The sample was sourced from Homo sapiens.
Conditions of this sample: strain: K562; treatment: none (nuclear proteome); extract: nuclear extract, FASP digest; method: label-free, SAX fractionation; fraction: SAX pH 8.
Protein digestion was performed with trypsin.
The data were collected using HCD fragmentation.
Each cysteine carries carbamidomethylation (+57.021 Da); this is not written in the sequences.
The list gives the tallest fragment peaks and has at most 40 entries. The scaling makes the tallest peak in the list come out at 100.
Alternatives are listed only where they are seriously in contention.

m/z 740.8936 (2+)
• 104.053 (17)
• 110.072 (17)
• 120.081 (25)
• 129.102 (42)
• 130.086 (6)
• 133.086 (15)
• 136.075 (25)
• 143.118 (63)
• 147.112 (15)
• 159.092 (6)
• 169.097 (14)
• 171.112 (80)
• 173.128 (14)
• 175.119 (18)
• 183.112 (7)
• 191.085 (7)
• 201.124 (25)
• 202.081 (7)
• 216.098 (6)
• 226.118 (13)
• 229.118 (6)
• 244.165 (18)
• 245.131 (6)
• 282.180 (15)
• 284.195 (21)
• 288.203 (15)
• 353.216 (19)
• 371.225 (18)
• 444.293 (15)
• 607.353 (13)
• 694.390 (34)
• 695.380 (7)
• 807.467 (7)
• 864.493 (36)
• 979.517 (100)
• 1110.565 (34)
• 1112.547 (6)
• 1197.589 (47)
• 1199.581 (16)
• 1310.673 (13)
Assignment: AVLSMN(+0.98)GLSYGVIR, 99%
Bonds covered: 11 of 13 | Precursor neutral mass: 1479.773 Da
Assignments:
979.517,y9
171.112,b2
143.118,a2
1197.589,y11
864.493,y8
694.390,y6
1110.565,y10
201.124,int LS
136.075,Imm-Y
284.195,b3
353.216,b4-H2O
371.225,b4
175.119,y1
104.053,Imm-M
444.293,y4
288.203,y2
173.128,int LS-CO
607.353,y5
1310.673,y12
183.112,int LS-H2O
807.467,y7